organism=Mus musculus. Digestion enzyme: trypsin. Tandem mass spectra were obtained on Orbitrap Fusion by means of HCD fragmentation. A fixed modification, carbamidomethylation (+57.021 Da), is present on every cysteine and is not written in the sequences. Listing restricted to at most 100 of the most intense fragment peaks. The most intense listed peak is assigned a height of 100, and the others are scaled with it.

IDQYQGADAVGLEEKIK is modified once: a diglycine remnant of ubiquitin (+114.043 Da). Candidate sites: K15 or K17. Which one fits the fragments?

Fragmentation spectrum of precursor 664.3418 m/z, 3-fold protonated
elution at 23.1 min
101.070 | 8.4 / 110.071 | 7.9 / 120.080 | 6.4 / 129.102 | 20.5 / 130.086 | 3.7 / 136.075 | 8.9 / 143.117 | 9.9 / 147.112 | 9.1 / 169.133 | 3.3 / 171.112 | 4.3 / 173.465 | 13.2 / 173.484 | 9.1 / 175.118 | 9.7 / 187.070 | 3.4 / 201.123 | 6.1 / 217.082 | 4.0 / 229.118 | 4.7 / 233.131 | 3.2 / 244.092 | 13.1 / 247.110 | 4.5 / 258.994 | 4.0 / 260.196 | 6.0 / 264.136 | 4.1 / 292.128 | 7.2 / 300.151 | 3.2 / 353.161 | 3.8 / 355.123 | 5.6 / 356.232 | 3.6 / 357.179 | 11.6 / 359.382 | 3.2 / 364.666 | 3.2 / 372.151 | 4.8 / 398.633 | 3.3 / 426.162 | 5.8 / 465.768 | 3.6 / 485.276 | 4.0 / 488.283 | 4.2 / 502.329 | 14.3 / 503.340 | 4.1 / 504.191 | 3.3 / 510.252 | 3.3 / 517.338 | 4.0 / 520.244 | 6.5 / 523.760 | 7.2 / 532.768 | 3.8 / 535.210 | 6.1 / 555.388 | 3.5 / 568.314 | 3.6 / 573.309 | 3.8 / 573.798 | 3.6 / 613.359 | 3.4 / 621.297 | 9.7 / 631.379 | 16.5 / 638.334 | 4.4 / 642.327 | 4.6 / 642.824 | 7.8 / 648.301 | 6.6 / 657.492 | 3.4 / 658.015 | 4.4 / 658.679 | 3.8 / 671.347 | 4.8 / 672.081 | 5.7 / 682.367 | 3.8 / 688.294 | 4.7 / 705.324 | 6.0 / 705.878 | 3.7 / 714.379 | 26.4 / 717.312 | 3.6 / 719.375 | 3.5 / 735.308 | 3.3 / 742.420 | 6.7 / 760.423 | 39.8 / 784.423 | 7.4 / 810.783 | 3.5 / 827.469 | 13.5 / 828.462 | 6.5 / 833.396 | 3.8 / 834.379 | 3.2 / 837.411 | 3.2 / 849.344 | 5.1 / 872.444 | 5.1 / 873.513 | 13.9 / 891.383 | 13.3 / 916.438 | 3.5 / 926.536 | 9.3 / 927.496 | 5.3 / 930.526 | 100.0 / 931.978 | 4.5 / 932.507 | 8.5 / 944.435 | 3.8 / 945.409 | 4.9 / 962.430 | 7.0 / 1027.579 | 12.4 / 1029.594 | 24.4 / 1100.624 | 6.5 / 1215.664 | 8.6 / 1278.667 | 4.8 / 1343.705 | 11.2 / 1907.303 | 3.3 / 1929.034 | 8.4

The ion evidence from y1 at 147.112 and y2 at 260.196 matches a modified K15 and not a modification on K17. The modified site is K15, giving IDQYQGADAVGLEEK(+114.04)IK.

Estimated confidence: very strong, 99%
Identified fragments: 930.526 is y7 | 760.423 is y5 | 1029.594 is y8 | 129.102 is y1-H2O | 631.379 is y4 | 502.329 is y3 | 873.513 is y6 | 891.383 is b8 | 244.092 is internal DQ | 357.179 is b3 | 1343.705 is y12 | 143.117 is internal AV-CO | 147.112 is y1 | 136.075 is immonium Y | 1215.664 is y10 | 101.070 is immonium Q | 292.128 is internal QY | 962.430 is b9 | 742.420 is y5-H2O | 648.301 is b5 | 520.244 is b4 | 1100.624 is y9 | 201.123 is a2 | 260.196 is y2 | 705.324 is b6 | 945.409 is b9-NH3 | 372.151 is internal QGAD | 229.118 is b2 | 688.294 is b6-NH3 | 171.112 is internal AV | 264.136 is internal QY-CO | 485.276 is internal EK(+114.04)I | 130.086 is y1-NH3 | 356.232 is internal K(+114.04)I | 465.768 is y7++ | 613.359 is y4-H2O | 187.070 is internal AD